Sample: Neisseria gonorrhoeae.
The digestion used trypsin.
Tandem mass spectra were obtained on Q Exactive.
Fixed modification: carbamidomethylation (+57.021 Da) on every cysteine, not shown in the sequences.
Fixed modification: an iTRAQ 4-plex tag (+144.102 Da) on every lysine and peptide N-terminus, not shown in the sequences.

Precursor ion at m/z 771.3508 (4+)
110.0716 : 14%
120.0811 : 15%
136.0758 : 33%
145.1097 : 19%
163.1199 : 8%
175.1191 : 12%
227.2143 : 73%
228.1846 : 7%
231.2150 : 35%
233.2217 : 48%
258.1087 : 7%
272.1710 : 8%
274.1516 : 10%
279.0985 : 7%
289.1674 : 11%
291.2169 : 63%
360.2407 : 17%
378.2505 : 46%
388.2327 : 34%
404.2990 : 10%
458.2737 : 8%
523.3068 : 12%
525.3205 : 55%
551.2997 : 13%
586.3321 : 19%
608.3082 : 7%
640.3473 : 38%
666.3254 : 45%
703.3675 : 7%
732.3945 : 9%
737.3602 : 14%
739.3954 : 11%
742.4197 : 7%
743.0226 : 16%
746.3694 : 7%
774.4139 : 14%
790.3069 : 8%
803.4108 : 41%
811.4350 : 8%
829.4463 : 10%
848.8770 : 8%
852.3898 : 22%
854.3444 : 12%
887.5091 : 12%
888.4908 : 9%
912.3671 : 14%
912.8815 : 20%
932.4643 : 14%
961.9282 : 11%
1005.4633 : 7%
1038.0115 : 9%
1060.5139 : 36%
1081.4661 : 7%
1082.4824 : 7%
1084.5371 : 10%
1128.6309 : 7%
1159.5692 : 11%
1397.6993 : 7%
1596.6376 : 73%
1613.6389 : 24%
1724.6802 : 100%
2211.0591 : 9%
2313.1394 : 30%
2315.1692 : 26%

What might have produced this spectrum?
GSVYDADHDNTYDQVVVGAEYDFSK (highly likely, 90%)

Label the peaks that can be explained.
110.0716 imm. H, 120.0811 imm. F, 136.0758 imm. Y, 145.1097 tag ion, 258.1087 int. GAE, 279.0985 int. YD, 289.1674 b2, 291.2169 y1, 360.2407 a3, 378.2505 y2, 388.2327 b3, 523.3068 a4, 525.3205 y3, 551.2997 b4, 640.3473 y4, 666.3254 b5, 737.3602 b6, 803.4108 y5, 852.3898 b7, 854.3444 b14-H2O^2, 932.4643 y6, 1060.5139 y8, 1159.5692 y9

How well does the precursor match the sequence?
The deviation from the calculated m/z of 771.3594 is -11.1 ppm.